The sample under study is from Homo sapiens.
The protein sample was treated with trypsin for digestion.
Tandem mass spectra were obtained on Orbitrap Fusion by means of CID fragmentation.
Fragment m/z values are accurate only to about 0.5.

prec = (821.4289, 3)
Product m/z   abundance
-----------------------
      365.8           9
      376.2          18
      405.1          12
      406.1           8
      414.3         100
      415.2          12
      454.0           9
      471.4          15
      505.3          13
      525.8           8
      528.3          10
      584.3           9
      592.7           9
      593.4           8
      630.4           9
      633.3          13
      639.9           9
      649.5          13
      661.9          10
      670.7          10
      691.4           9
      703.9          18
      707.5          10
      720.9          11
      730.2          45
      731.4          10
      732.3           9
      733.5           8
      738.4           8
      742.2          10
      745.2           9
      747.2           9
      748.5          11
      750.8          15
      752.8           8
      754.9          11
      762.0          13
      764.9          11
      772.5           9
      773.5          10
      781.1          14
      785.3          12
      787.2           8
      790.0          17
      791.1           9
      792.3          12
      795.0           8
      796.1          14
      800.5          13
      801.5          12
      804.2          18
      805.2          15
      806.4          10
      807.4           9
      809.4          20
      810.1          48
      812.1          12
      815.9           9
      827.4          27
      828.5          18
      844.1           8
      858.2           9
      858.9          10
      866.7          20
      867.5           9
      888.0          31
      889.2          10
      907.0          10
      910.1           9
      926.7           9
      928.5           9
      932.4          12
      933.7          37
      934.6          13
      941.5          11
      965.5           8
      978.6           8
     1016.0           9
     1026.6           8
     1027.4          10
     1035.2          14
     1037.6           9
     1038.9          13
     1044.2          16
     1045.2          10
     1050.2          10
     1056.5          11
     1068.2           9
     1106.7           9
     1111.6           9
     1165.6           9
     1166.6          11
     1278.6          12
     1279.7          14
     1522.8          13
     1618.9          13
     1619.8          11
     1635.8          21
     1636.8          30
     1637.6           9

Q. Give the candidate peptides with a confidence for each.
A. LSQLEEHLSQLQDNPPQEK(+229.16), very strong

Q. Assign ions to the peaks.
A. y4++ = 365.8 | y1 = 376.2 | y5++ = 414.3 | y6++ = 471.4 | y2 = 505.3 | y3 = 633.3 | b11++ = 639.9 | y9++ = 649.5 | b12++ = 703.9 | y4 = 730.2 | y4 isotope = 731.4 | y5 = 827.4 | y5 isotope = 828.5 | b8-H2O = 932.4 | y6 = 941.5 | b18++ = 1044.2 | y7 = 1056.5 | b10 = 1165.6 | b11 = 1278.6 | b14 = 1635.8

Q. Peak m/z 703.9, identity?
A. m/z 703.9: b12++, the first 12 residues (LSQLEEHLSQLQ), charge 2+.

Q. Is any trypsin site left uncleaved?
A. None were missed.